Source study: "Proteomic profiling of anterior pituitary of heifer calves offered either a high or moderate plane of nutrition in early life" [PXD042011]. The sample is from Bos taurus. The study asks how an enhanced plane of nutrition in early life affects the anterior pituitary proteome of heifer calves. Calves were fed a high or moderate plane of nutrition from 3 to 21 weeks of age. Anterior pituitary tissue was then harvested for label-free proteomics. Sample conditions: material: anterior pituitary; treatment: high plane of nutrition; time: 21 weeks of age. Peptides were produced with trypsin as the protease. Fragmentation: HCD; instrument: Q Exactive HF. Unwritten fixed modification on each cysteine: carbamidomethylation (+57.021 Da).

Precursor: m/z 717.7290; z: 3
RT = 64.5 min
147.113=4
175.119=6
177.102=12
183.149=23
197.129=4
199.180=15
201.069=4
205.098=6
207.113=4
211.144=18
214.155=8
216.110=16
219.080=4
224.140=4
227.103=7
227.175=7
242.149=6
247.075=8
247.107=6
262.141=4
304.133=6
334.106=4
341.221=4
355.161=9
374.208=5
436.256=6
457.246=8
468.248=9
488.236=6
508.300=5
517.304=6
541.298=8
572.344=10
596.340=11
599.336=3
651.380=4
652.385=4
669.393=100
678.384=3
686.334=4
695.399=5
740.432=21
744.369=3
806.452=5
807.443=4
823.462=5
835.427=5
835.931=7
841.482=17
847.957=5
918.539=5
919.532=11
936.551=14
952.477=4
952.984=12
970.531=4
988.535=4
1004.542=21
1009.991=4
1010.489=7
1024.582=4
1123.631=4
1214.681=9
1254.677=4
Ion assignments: 199.18 [a2], 227.18 [b2], 847.96 [y15^2+], 919.53 [y8-H2O], 1024.58 [y9], 1123.63 [y10], 1254.68 [y11]
Hits: {"LITEPTEIMVSERPPKPLT": "90%"}
Mods: none | Calculated monoisotopic mass: 2150.1657 Da | Observed mass: 2150.165 Da
Likely co-fragmented peptide: QLVKPEQLPIYTAPPLQSK [z=3] - 147.11 [y1], 242.15 [b2], 669.39 [y6], 740.43 [y7], 823.46 [b7], 936.55 [b8], 1004.54 [y9], 1214.68 [y11]